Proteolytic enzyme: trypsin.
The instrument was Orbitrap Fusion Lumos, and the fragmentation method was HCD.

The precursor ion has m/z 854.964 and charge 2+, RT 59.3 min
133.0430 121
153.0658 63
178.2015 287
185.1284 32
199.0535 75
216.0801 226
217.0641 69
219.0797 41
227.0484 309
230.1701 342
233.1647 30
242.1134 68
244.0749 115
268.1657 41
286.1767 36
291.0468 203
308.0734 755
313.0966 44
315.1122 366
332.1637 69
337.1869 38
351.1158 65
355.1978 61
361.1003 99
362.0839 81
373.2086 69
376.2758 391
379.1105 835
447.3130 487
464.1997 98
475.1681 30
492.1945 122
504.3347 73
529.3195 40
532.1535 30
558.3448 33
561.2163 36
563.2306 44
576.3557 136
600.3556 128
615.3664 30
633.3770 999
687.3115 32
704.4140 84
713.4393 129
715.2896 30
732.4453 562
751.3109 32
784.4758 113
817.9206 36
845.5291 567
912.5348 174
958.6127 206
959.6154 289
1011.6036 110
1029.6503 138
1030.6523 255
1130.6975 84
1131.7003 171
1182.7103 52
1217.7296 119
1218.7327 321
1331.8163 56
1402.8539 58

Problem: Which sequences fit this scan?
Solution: C(cam)M(ox)ALSTAILVGEAK(tmt) - 99%

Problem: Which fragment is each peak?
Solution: 633.3770 y4, 379.1105 b3, 308.0734 b2, 845.5291 y6, 732.4453 y5, 447.3130 y2, 376.2758 y1, 315.1122 b3-CH4SO, 230.1701 whole tag, 958.6127 y7, 1029.6503 y8, 576.3557 y3, 492.1945 b4, 133.0430 a1, 1217.7296 y10, 244.0749 b2-CH4SO, 361.1003 b3-H2O, 464.1997 a4, 1130.6975 y9, 332.1637 internal M(ox)AL, 373.2086 internal ALST, 351.1158 a3, 219.0797 internal M(ox)A, 268.1657 internal TAI-H2O, 561.2163 b5-H2O, 286.1767 internal TAI, 558.3448 y3-H2O, 751.3109 b7, 185.1284 internal AL, 687.3115 b7-CH4SO, 615.3664 y4-H2O